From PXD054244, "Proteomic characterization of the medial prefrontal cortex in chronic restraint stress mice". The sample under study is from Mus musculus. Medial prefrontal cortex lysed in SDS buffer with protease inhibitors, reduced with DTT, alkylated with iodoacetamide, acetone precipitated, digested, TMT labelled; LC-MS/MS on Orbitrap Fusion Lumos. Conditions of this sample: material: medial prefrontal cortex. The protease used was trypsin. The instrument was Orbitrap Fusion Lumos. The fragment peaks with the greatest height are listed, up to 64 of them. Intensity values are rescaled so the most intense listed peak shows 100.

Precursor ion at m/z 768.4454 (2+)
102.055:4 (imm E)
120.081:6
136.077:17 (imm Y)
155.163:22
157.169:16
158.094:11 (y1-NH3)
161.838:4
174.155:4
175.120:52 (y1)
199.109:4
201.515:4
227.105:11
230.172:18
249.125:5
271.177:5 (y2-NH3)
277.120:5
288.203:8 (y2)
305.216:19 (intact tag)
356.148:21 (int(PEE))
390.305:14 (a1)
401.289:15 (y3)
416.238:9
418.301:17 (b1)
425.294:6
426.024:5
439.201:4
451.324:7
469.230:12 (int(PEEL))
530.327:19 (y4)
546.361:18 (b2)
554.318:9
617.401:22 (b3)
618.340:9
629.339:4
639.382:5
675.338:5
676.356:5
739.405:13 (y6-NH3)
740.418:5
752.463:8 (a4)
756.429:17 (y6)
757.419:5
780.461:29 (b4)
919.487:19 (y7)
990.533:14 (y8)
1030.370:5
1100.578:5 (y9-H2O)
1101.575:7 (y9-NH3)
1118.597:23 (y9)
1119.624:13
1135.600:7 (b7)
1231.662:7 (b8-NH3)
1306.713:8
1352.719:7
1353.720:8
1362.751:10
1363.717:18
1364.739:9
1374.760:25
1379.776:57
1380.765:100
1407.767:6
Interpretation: (tmtpro)-LQAYPEELLR, probability 0.99
Formula: C64[13C]7H115N15[15N]2O20; Calculated mass: 1534.8680 Da; Mass error: +5.4 ppm; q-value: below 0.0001; Species: Mus musculus